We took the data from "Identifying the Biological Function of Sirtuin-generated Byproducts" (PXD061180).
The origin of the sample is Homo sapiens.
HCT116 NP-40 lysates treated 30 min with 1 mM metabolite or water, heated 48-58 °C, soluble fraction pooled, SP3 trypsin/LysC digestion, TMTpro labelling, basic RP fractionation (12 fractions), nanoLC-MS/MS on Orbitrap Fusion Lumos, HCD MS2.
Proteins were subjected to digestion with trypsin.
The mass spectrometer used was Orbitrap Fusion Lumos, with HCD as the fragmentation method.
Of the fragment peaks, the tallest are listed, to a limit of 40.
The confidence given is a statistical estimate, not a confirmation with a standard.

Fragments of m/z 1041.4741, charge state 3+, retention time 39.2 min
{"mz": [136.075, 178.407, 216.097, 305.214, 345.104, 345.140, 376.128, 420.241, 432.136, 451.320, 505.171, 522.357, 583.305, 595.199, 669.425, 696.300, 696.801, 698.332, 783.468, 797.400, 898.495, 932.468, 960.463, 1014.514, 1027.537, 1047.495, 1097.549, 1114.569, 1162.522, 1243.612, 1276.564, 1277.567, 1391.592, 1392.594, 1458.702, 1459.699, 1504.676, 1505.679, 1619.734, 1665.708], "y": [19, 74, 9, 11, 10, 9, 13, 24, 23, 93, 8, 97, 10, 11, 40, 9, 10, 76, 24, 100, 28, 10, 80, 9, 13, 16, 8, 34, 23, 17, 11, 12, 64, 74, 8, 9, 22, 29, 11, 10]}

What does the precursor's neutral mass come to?
3121.400 Da, from (m/z − 1.00728) × 3.

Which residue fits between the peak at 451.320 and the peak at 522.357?
Gap of 71.037 observed, consistent with residue mass 71.037 for alanine (A).

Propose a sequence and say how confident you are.
[TMTpro]-DYDVYSDNDIC[Carbamidomethyl]SQESEDNFAK[TMTpro] (99%)

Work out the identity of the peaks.
451.320 = y1 | 522.357 = y2 | 669.425 = y3 | 783.468 = y4 | 898.495 = y5 | 1027.537 = y6 | 1114.569 = y7 | 1243.612 = y8 | 1458.702 = y10 | 420.241 = b1 | 583.305 = b2 | 698.332 = b3 | 797.400 = b4 | 960.463 = b5 | 1047.495 = b6 | 1162.522 = b7 | 1276.564 = b8 | 1391.592 = b9 | 1504.676 = b10 | 1097.549 = y7-NH3 | 932.468 = a5 | 216.097 = internal SQ | 345.104 = internal DND | 345.140 = internal SQE | 376.128 = internal C[Carbamidomethyl]SQ | 432.136 = internal SDND | 505.171 = internal C[Carbamidomethyl]SQE | 136.075 = Y immonium | 305.214 = tag ion | 1277.567 = b8 iso1 | 1392.594 = b9 iso1 | 1459.699 = y10 iso1 | 1505.679 = b10 iso1